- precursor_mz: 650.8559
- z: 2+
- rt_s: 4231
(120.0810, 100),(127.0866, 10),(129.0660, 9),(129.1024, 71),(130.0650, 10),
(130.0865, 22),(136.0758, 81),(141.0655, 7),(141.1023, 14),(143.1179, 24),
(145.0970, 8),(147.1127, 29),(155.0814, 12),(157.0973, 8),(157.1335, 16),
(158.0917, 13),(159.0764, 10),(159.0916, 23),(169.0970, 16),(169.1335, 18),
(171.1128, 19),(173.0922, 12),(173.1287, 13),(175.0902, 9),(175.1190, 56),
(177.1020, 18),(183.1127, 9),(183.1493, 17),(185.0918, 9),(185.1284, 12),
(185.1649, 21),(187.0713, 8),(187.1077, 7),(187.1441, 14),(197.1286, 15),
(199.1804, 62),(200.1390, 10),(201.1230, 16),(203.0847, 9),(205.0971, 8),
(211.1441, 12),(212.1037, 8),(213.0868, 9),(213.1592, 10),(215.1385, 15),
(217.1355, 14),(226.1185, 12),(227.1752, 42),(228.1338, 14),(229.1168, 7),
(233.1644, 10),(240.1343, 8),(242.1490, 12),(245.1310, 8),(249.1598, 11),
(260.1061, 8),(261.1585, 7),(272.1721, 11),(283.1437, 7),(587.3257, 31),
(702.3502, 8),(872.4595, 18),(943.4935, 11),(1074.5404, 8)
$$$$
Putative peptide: LLMAGLDGIQNR
Estimated confidence: 99%
PTMs: none | Elemental formula: C55H97N17O17S | Theoretical neutral mass: 1299.6969 Da | Error: +0.3 ppm | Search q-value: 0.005 | Neutral mass: 1299.697 Da
Fragment ions: [(175.1190, "y1+"), (587.3257, "y5+"), (702.3502, "y6+"), (872.4595, "y8+"), (943.4935, "y9+"), (1074.5404, "y10+"), (227.1752, "b2+"), (158.0917, "y1-NH3+"), (199.1804, "a2+"), (242.1490, "internal AGL"), (260.1061, "internal MAG")]

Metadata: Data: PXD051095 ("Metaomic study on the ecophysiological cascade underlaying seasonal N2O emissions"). Experimental condition: organism: wastewater treatment plant microbial community; extract: total protein, tryptic peptides. Enzyme: trypsin. Recorded with HCD fragmentation (instrument: Q Exactive Plus).